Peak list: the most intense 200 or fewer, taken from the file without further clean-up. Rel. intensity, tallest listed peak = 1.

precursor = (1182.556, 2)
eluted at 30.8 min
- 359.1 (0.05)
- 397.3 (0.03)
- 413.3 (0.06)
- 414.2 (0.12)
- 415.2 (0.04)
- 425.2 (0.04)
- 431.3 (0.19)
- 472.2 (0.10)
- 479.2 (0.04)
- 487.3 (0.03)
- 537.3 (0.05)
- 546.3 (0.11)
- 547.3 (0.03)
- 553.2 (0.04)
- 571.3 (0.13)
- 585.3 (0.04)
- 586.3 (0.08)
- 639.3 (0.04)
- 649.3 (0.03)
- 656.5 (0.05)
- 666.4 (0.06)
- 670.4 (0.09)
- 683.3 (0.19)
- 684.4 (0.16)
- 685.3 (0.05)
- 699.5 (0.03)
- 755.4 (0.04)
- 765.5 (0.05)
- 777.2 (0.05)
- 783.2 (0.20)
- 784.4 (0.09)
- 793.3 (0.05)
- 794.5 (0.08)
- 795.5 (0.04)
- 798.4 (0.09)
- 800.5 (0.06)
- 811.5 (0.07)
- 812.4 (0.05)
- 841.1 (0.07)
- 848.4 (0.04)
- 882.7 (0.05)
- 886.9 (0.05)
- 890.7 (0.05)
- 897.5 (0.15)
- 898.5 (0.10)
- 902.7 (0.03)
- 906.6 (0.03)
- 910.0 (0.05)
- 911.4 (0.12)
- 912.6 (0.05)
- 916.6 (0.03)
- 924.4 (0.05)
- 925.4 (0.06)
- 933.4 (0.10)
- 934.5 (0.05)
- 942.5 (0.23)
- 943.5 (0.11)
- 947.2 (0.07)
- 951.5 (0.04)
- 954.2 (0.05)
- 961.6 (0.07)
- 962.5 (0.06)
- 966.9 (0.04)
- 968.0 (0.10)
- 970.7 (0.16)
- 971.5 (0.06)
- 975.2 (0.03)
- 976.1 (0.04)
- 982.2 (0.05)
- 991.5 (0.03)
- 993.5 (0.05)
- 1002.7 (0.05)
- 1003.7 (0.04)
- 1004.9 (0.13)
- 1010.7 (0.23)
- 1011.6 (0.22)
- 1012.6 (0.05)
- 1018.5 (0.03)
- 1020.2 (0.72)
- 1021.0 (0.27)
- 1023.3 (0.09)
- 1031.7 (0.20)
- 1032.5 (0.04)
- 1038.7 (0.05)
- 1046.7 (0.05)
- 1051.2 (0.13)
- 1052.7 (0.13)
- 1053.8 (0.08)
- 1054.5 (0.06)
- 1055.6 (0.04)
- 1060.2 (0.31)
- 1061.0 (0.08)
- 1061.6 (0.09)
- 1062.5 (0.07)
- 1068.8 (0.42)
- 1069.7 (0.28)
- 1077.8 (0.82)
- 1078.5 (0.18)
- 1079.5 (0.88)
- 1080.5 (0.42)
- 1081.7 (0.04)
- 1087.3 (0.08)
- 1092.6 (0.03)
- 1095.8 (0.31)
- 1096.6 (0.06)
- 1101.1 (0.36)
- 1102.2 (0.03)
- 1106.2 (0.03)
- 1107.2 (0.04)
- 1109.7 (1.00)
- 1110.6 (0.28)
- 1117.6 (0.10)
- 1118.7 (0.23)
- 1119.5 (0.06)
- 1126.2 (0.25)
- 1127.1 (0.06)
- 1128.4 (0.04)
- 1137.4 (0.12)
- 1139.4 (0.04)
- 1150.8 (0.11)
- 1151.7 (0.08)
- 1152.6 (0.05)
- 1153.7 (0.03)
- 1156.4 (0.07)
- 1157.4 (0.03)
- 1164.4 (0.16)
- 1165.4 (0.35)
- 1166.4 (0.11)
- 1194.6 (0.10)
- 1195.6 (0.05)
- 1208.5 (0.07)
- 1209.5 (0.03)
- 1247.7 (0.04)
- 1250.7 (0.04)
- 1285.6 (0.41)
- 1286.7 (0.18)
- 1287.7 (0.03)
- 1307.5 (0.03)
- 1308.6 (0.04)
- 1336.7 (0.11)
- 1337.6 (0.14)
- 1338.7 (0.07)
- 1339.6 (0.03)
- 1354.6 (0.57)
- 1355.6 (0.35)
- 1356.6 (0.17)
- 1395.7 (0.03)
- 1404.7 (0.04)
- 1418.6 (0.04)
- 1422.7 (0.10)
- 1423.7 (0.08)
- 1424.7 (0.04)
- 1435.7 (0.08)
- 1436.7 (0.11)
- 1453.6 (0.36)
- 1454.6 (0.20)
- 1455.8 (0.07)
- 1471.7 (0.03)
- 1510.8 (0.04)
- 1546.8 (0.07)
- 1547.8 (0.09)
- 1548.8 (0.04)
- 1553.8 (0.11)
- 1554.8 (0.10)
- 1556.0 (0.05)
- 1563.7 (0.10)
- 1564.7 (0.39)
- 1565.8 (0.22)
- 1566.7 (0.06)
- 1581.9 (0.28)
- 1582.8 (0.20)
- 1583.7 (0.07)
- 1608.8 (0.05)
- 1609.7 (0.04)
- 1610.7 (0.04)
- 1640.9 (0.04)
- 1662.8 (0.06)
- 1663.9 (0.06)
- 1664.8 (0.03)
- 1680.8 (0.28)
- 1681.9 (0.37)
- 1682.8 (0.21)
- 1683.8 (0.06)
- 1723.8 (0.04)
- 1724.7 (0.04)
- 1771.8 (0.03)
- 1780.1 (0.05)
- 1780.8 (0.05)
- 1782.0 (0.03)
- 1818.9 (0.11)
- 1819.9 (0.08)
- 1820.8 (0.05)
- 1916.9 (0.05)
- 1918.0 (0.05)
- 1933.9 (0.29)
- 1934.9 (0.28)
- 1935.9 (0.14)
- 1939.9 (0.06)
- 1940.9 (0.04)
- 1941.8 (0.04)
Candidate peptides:
  LPDVC[Carbamidomethyl]VVQVC[Carbamidomethyl]DHMQHDQGVK (90%)
Molecular formula: C98H158N30O32S3; Calculated monoisotopic mass: 2363.0821 Da; Intensity explained: 51%; Taxon: Trypanosoma brucei; Order not fixed by the main ion series: V7-Q8, Q17-G18
Annotated peaks: 431.3 y4, 546.3 y5, 683.3 y6, 811.5 y7, 942.5 y8, 1079.5 y9, 1194.6 y10, 1354.6 y11, 1453.6 y12, 1680.8 y14, 1939.9 y16, 970.7 y16^2+, 1020.2 y17^2+, 1077.8 y18^2+, 1126.2 y19^2+, 425.2 b4, 585.3 b5, 911.4 b8, 1010.7 b9, 1285.6 b11, 1422.7 b12, 1553.8 b13, 1681.9 b14, 1818.9 b15, 1933.9 b16, 1060.2 b18^2+, 1109.7 b19^2+, 413.3 y4-18, 414.2 y4-17, 1337.6 y11-17, 1435.7 y12-18, 1563.7 y13-18, 1564.7 y13-17, 1662.8 y14-18, 765.5 b7-18, 993.5 b9-17, 1404.7 b12-18, 1916.9 b16-17, 397.3 a4, 755.4 a7, 415.2 y4-17 isotope, 547.3 y5 isotope, 812.4 y7 isotope, 912.6 b8 isotope, 943.5 y8 isotope, 1080.5 y9 isotope, 1195.6 y10 isotope, 1286.7 b11 isotope, 1338.7 y11-17 isotope, 1355.6 y11 isotope, 1423.7 b12 isotope, 1454.6 y12 isotope, 1554.8 b13 isotope, 1565.8 y13-17 isotope, 1663.9 y14-18 isotope, 1682.8 b14 isotope, 1819.9 b15 isotope, 1918.0 b16-17 isotope, 1934.9 b16 isotope, 1940.9 y16 isotope

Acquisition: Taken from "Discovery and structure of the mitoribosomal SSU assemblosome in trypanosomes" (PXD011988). The specimen is from Trypanosoma brucei brucei TREU927. Affinity-purified small subunit assembly intermediate of the Trypanosoma brucei mitochondrial ribosome was analysed by LC-MS/MS to inventory mitoribosomal proteins and maturation factors. The inventory supported a cryo-EM structure. No comparison groups are designed. Sample conditions: strain: TREU927; material: affinity-purified mitoribosomal small subunit assembly intermediate. Enzymatic digestion was performed using trypsin. Tandem mass spectra were obtained on LTQ Orbitrap Elite. Fragments were measured at unit resolution, so match them within 0.5 m/z.